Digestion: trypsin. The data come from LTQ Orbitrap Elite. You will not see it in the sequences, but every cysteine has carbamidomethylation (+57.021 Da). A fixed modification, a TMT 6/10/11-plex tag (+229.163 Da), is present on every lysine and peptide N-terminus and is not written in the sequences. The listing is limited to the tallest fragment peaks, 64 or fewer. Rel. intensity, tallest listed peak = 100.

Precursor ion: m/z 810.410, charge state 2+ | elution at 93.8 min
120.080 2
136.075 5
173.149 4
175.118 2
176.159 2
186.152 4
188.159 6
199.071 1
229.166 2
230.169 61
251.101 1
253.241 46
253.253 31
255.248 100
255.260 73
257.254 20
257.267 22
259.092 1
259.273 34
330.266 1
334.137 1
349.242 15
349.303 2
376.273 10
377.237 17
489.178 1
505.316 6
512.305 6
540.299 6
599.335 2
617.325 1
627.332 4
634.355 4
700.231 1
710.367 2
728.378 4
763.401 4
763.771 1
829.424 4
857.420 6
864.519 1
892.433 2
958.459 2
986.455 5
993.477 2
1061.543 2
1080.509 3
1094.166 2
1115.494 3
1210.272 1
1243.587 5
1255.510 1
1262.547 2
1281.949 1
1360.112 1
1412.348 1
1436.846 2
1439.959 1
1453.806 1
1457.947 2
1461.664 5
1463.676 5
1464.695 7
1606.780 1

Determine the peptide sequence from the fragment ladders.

With m/z 810.410 and charge 2+, the precursor has a neutral mass of 1618.805 Da.

Here is the y series, read from the C-terminus and starting from water plus a proton (19.018):
y1 376.273: +357.255 = K(+229.16)
y2 505.316: +129.043 = E
y3 634.355: +129.039 = E
y4 763.401: +129.046 = E
y5 892.433: +129.032 = E
y6 993.477: +101.044 = T
y7 1080.509: +87.032 = S
y8 1243.587: +163.078 = Y
Beyond the last y ion, up to the whole peptide (MH+): 376.23 = F with the terminal +229.16

Series: b; read from: N-terminus; start: a proton (1.007):
b1 377.237: +376.230 = F with the terminal +229.16
b2 540.299: +163.062 = Y
b3 627.332: +87.033 = S
b4 728.378: +101.046 = T
b5 857.420: +129.042 = E
b6 986.455: +129.035 = E
b7 1115.494: +129.039 = E
Step from the final b ion to the whole peptide (MH+ - H2O): 486.31 = a gap that may be E + K(+229.16) (this step gives no order)

The spectrum is assigned to FYSTEEEEK, calculated mass 1618.813 Da.

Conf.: 99%
Matched peaks: whole tag 230.169, b1 377.237, a1 349.242, y1 376.273, b5 857.420, b2 540.299, a2 512.305, y2 505.316, b6 986.455, immonium Y 136.075, y8 1243.587, y3 634.355, y4 763.401, b4 728.378, a5 829.424, b3 627.332, b7 1115.494, y7 1080.509, y6 993.477, immonium F 120.080, a3 599.335, b4-H2O 710.367, y5 892.433, y3-NH3 617.325